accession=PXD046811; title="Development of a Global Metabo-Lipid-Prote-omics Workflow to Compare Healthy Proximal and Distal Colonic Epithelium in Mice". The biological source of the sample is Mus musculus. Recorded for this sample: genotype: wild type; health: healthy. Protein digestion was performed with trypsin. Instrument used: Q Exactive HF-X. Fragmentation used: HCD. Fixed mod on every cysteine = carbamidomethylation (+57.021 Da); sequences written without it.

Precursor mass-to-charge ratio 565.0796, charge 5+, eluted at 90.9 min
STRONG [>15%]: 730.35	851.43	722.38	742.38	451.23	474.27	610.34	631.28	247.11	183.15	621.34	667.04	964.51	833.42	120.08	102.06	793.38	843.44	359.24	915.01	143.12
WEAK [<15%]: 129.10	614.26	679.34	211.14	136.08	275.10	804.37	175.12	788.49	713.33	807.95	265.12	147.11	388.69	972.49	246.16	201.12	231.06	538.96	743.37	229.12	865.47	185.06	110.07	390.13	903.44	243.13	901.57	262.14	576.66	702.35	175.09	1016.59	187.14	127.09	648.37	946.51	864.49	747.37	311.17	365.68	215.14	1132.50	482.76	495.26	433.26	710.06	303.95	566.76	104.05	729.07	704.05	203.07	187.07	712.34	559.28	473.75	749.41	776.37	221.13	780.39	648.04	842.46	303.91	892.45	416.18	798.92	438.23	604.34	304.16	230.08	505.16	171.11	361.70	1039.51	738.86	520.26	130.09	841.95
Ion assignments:
147.11  y1 +K
262.14  y2 +D
780.39  y6
851.43  y7 +A
964.51  y8 +L
482.76  y8++
807.95  y13++
538.96  y13+++
864.49  y14++ +I
576.66  y14+++
915.01  y15++ +T
610.34  y15+++
648.04  y16+++ +I
667.04  y17+++ +G
710.06  y18+++ +E
729.07  y19+++ +G
804.37  b14++
129.10  y1-H2O
130.09  y1-NH3
833.42  y7-H2O
946.51  y8-H2O
473.75  y8-H2O++
275.10  b2-H2O
390.13  b3-H2O
505.16  b4-H2O
102.06  a1
265.12  a2
110.07  imm. H
120.08  imm. F
136.08  imm. Y
648.37  y16+++ isotope
Candidate: EYDDNGEGITIFRPLHLANKFEDK [high, 99%]
Mods: none
Molecular formula: C126H189N33O41
Precursor error: -3.6 ppm
Intensity explained: 35%
Bonds covered: 13 of 23
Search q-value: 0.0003
From protein: Protein disulfide-isomerase A3 (Pdia3, P27773)
Species: Mus musculus
Precursor neutral mass: 2820.362 Da
Likely co-fragmented peptide: KWDSNVIETFDIAR, charge 3, m/z 565.29; its peaks: y1 175.12, y2 246.16, y3 359.24, y4 474.27, y5 621.34, b5 631.28, y6 722.38, b6 730.35, b7 843.44